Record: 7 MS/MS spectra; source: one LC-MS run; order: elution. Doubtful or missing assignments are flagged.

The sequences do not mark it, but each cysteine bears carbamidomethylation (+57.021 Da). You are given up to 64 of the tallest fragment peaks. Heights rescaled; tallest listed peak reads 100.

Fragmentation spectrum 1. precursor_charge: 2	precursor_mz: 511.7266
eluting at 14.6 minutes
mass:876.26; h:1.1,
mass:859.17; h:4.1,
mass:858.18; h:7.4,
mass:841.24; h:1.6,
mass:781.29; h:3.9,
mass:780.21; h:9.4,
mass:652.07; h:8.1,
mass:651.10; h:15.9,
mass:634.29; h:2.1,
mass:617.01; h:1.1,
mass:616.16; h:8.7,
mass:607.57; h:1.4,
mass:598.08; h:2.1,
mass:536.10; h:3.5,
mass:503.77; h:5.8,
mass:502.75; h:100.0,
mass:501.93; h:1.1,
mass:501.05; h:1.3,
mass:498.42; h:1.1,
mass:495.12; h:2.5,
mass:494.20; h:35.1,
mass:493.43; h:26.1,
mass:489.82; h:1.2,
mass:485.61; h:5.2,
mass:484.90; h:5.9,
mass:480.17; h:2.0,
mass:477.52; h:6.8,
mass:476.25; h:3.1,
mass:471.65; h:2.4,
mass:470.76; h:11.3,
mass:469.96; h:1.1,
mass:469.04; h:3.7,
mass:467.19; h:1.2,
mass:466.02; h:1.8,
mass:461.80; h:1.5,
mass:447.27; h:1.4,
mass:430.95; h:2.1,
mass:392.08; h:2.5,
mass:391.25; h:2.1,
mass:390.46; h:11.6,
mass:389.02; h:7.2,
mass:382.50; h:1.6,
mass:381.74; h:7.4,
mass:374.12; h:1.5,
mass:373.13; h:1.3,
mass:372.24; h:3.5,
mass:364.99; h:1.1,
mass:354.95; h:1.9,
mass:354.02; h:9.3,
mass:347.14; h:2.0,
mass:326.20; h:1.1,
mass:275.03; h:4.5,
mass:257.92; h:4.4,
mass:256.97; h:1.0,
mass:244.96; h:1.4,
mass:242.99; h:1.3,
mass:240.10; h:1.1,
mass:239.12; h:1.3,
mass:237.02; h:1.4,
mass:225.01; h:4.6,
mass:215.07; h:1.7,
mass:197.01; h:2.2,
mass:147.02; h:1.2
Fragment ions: 225.01 [b2-H2O], 275.03 [y2], 354.02 [b3-H2O], 354.95 [b3-H2O iso1], 389.02 [y3], 390.46 [y6 2+], 469.04 [b4-H2O], 469.96 [b4-H2O iso1], 502.75 [parent-H2O 2+], 536.10 [y4], 616.16 [b5-H2O], 617.01 [b5-H2O iso1], 651.10 [y5], 652.07 [y5 iso1], 780.21 [y6], 781.29 [y6 iso1], 858.18 [b7-H2O]
Best candidate: ELEDM[Oxidation]NQK
Certainty: 95%
Mods: oxidation on M5 | Bond coverage: 5 of 7 | Precursor neutral mass: 1021.439 Da

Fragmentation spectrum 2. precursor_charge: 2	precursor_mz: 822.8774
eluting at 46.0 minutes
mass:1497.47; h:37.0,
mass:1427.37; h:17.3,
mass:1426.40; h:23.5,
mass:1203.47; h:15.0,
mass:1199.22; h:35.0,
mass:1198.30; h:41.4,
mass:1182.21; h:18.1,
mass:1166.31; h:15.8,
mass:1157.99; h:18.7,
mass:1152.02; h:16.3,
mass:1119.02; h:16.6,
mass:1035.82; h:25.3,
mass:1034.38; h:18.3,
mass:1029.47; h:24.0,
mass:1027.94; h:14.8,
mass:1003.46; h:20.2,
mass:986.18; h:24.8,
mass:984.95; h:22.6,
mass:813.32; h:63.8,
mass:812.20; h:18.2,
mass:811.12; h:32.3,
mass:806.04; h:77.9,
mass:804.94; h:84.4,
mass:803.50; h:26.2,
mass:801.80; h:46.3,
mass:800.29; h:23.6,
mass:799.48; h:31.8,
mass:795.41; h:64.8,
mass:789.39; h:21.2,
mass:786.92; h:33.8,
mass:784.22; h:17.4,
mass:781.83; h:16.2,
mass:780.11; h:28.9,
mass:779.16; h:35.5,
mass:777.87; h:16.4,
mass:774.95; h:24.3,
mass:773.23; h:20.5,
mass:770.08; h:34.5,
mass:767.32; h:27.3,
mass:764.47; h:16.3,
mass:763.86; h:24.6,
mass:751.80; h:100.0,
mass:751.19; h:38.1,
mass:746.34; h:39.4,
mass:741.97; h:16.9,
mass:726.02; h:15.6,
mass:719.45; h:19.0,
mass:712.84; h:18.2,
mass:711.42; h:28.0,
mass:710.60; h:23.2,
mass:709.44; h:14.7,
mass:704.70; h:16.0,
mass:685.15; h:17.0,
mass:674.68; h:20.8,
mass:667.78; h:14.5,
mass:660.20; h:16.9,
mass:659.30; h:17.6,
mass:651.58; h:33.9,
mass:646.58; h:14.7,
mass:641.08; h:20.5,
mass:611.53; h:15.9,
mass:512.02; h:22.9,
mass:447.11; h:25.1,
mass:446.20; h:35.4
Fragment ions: nothing assigned
Best candidate: unidentified
Precursor neutral mass: 1643.740 Da

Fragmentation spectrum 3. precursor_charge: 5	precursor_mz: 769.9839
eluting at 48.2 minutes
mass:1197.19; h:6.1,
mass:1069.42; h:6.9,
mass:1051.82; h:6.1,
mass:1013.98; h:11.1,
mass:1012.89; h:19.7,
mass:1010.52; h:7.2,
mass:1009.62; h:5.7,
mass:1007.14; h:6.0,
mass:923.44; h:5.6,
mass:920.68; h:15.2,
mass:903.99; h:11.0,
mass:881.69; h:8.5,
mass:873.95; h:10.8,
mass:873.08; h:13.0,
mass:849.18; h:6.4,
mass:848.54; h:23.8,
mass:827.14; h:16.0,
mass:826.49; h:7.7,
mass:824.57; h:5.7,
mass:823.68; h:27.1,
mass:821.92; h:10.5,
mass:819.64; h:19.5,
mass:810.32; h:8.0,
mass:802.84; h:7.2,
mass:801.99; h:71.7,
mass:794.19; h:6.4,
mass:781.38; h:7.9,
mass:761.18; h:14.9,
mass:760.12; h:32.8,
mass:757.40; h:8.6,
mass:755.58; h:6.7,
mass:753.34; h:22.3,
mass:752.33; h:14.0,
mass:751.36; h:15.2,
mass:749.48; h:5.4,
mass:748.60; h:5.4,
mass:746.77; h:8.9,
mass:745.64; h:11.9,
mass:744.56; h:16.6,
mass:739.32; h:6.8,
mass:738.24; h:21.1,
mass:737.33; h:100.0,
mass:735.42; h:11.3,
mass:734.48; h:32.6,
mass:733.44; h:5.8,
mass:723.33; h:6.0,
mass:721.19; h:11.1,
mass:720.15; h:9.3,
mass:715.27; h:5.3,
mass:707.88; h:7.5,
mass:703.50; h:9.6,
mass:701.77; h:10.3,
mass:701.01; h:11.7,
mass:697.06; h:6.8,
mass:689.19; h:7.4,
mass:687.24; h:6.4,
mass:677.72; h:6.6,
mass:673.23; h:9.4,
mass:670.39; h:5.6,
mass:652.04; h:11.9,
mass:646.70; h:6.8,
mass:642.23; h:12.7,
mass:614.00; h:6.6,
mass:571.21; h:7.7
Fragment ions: 571.21 [b6], 642.23 [b7], 721.19 [b8-H2O], 734.48 [b22 3+], 744.56 [y14 2+], 753.34 [y6], 801.99 [b16 2+], 810.32 [b9], 819.64 [b25 3+], 873.08 [y17 2+], 903.99 [y26 3+], 1012.89 [y29 3+]
Best candidate: APSSLDAPAPETACPHSGFAHVSAPTAGGTHITQVHIR
Certainty: 90%
Mods: only the fixed ones | Bond coverage: 10 of 37 | Precursor neutral mass: 3844.883 Da

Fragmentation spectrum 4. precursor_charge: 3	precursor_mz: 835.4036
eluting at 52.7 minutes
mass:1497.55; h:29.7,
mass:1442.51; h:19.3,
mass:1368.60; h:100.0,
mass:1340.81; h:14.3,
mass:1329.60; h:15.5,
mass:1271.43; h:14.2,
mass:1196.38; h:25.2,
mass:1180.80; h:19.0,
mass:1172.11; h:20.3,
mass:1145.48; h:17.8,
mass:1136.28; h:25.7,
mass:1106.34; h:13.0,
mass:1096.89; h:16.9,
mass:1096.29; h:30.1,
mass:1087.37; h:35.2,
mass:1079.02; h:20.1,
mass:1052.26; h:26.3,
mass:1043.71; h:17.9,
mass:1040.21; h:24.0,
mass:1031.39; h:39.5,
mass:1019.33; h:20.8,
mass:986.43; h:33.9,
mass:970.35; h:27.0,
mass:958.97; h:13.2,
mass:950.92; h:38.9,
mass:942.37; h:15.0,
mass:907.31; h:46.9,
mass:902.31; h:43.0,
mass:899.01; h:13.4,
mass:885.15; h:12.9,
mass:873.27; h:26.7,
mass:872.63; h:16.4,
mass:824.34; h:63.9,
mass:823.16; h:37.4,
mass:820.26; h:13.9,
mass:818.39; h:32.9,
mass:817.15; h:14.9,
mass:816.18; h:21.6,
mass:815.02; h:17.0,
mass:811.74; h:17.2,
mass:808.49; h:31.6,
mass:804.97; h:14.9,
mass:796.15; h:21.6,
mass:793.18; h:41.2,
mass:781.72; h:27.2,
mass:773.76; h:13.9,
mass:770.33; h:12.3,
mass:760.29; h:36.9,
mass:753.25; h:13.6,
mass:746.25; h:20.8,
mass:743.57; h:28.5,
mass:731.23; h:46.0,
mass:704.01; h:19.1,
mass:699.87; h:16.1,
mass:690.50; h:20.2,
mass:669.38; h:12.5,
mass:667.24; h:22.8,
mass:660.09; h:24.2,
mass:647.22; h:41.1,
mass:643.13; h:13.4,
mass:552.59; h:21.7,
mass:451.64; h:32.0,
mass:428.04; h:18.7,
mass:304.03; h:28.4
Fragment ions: 699.87 [y15 2+], 743.57 [y16 2+], 746.25 [b8], 760.29 [y8], 823.16 [y17 2+ or b17 2+], 873.27 [b18 2+], 1019.33 [b10], 1031.39 [b22 2+], 1052.26 [y21 2+], 1087.37 [b23 2+], 1106.34 [b11], 1180.80 [y24 2+]
Best candidate: GSSAVTNELCSPPGSSNVAGTSLSPK
Certainty: 90%
Mods: only the fixed ones | Bond coverage: 8 of 25 | Precursor neutral mass: 2503.189 Da

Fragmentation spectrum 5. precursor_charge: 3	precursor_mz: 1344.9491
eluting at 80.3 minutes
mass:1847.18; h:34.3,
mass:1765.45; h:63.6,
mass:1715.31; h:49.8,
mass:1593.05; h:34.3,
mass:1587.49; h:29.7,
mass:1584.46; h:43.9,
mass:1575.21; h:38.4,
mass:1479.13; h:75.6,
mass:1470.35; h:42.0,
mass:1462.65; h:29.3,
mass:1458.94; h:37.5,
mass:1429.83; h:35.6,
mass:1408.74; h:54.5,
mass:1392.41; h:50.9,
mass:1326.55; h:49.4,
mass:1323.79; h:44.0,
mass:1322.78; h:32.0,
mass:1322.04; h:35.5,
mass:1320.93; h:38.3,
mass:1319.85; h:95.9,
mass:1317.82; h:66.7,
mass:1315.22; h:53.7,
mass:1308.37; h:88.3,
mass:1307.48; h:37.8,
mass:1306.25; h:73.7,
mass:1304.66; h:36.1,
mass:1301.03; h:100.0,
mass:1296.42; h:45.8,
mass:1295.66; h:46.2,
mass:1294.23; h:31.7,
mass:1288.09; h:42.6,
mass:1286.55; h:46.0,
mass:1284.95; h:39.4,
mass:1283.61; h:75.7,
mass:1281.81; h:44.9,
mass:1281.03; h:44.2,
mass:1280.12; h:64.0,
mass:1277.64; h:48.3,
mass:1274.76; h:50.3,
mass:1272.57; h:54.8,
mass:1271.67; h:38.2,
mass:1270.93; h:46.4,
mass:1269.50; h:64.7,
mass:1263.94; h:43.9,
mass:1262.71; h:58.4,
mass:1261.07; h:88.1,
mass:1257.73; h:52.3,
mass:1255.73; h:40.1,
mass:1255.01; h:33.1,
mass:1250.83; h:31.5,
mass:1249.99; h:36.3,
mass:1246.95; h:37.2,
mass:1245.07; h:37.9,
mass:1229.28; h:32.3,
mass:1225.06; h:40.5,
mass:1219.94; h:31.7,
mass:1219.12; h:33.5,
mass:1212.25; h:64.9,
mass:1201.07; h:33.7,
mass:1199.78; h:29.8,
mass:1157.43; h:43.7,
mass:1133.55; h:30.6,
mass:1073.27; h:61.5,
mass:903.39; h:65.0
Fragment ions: nothing assigned
Best candidate: not identified
Precursor neutral mass: 4031.825 Da

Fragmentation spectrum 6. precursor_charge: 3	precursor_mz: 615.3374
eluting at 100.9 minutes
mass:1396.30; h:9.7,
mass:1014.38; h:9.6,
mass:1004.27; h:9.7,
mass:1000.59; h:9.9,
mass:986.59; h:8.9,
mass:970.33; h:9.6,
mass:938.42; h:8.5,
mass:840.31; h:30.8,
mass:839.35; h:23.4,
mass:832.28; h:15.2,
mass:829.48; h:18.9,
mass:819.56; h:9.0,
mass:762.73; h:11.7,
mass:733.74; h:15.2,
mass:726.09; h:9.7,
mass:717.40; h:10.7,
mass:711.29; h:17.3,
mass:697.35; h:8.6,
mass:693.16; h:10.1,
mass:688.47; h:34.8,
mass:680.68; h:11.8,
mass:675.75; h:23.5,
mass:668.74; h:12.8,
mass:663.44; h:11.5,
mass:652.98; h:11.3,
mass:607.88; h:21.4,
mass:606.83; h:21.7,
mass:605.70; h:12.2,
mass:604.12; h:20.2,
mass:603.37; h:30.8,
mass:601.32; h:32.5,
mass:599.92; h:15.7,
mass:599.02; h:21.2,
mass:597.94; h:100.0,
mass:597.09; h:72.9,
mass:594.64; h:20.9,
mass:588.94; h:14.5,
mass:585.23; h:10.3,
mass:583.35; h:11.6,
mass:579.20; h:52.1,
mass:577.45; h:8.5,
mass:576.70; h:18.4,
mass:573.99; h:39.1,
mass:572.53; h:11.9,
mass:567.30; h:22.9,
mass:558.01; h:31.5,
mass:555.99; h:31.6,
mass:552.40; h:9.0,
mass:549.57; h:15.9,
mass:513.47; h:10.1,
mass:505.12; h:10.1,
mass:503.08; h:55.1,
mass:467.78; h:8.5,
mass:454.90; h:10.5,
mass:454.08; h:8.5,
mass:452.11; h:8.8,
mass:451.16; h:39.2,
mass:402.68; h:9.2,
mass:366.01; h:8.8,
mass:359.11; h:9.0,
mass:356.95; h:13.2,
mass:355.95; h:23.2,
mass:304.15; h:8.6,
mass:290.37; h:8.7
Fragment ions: 304.15 [y2], 451.16 [y3], 452.11 [y3 iso1], 454.08 [b9 2+], 503.08 [b10 2+], 505.12 [y9 2+], 567.30 [b12 2+], 597.94 [y4], 599.02 [y4 iso1], 603.37 [y11-H2O 2+ or b6-H2O], 668.74 [y12 2+], 688.47 [b14-H2O 2+], 697.35 [b14 2+], 711.29 [y5], 839.35 [y7], 938.42 [y8]
Best candidate: TSTFALTIAVGALFFER
Certainty: 99%
Mods: none | Bond coverage: 8 of 16 | Precursor neutral mass: 1842.990 Da

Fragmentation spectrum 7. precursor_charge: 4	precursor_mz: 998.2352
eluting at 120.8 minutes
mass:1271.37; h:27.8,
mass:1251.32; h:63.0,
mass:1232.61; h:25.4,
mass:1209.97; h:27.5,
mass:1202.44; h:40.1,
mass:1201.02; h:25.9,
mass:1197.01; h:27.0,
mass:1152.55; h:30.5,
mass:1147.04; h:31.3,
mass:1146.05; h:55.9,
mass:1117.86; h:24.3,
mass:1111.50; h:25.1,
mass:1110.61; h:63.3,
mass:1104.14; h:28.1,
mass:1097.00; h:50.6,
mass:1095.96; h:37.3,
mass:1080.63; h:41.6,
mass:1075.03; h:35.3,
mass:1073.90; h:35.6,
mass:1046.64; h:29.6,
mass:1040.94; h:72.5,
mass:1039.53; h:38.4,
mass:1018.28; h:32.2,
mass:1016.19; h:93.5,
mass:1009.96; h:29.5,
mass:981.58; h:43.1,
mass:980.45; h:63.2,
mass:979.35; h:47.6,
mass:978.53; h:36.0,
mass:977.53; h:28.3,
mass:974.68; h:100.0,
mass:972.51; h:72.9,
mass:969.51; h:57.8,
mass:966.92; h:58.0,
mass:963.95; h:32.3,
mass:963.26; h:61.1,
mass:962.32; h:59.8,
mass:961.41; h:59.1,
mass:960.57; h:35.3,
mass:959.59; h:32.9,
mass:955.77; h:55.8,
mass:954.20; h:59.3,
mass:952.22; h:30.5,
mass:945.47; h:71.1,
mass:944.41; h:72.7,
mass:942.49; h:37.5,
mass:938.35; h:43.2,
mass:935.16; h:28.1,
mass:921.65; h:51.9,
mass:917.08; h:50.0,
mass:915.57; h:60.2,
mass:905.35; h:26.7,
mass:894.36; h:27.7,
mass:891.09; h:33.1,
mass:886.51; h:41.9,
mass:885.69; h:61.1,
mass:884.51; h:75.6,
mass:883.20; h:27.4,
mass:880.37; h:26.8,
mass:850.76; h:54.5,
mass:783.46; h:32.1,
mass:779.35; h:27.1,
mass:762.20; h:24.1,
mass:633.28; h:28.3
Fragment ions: 633.28 [y5], 762.20 [y6], 1110.61 [b21 2+], 1146.05 [b22 2+], 1201.02 [b24-H2O 2+], 1209.97 [b24 2+], 1271.37 [b11]
Best candidate: VFIIETMGGYCGYLATMAGLAAGADAAYIFEEPFTIR
Certainty: 90%
Mods: only the fixed ones | Bond coverage: 6 of 36 | Precursor neutral mass: 3988.912 Da

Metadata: Enzyme used for proteolysis: trypsin. The fragments were produced by CID. Expect fragment mass errors of up to 0.5 m/z.